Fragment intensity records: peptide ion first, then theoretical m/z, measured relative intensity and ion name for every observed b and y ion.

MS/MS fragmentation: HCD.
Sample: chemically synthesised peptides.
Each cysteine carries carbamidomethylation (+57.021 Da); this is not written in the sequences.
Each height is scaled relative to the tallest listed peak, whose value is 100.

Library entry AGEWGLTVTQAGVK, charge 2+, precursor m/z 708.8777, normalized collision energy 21
129.066 | 3 b2 / 147.113 | 11 y1 / 246.181 | 3 y2 / 258.108 | 18 b3 / 303.203 | 10 y3 / 374.240 | 10 y4 / 444.188 | 28 b4 / 501.209 | 19 b5 / 502.298 | 10 y5 / 580.327 | 53 y11++ /
603.346 | 57 y6 / 614.293 | 47 b6 / 644.848 | 11 y12++ / 673.359 | 5 y13++ / 702.414 | 41 y7 / 715.341 | 16 b7 / 803.462 | 100 y8 / 814.409 | 12 b8 / 915.457 | 5 b9 / 916.546 | 35 y9 /
973.568 | 90 y10 / 1043.516 | 4 b10 / 1114.553 | 5 b11 / 1159.647 | 19 y11 / 1270.643 | 7 b13

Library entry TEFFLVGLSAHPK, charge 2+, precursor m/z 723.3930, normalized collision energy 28
147.113 | 35 y1 / 231.098 | 50 b2 / 244.166 | 40 y2 / 378.166 | 36 b3 / 525.234 | 15 b4 / 539.294 | 21 y5 / 608.348 | 26 y11++ / 638.318 | 16 b5 / 652.378 | 9 y6 / 709.399 | 100 y7 /
737.387 | 10 b6 / 808.468 | 56 y8 / 921.552 | 40 y9 / 1068.620 | 12 y10 / 1215.688 | 11 y11

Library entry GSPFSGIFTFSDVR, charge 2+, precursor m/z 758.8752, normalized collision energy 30
145.061 | 2 b2 / 175.119 | 9 y1 / 242.114 | 7 b3 / 274.187 | 64 y2 / 389.182 | 20 b4 / 476.246 | 8 y4 / 521.272 | 1 y9++ / 533.235 | 5 b6 / 623.315 | 29 y5 / 646.320 | 7 b7 /
686.848 | 63 y12++ / 724.362 | 35 y6 / 730.364 | 1 y13++ / 793.388 | 2 b8 / 871.431 | 100 y7 / 984.515 | 17 y8 / 1041.536 | 55 y9 / 1128.568 | 75 y10 / 1275.637 | 20 y11 / 1372.690 | 4 y12